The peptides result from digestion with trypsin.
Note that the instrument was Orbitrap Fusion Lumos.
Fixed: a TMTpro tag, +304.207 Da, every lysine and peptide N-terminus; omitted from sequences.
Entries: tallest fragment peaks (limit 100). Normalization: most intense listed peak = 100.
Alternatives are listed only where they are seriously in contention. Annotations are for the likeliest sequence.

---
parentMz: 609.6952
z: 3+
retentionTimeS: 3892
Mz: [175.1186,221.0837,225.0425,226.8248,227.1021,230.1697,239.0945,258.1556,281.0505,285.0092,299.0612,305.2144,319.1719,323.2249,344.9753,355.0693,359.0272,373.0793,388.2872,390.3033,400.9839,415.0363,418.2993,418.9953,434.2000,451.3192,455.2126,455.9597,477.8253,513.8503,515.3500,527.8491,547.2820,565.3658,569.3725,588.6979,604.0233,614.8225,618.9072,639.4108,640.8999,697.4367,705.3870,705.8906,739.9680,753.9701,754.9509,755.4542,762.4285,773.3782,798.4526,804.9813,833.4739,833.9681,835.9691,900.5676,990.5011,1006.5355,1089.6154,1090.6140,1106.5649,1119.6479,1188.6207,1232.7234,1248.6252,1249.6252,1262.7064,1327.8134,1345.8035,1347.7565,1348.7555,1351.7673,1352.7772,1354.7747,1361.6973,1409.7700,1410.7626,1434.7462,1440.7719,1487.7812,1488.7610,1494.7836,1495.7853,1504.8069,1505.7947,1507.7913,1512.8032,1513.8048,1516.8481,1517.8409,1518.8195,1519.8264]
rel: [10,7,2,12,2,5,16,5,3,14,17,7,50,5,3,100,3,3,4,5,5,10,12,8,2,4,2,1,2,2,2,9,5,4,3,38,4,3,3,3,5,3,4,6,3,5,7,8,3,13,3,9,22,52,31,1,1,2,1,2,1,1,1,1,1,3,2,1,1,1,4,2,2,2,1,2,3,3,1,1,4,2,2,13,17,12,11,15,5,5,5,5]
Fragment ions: 175.1186 = y1, 319.1719 = y3, 434.2000 = y4, 547.2820 = y5, 773.3782 = y7, 1262.7064 = y9, 1409.7700 = y10, 705.3870 = y10^2, 418.2993 = b1, 565.3658 = b2, 527.8491 = b4^2, 640.8999 = b6^2, 697.4367 = b7^2, 754.9509 = b8^2, 390.3033 = a1, 305.2144 = cleaved tag, 705.8906 = y10^2 M+1, 755.4542 = b8^2 M+1, 1410.7626 = y10 M+1
Top hit: LFGKPEIDGSR
Posterior probability: 90%
Modifications: only the fixed ones; Chemical formula: C70[13C]14H137N17[15N]4O23; Precursor mass error: +4.9 ppm; Matched intensity: 22%; Backbone bonds with an ion: 7 of 10; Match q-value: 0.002; Residues the ladder does not order: G3-K4, P5-E6, G9-S10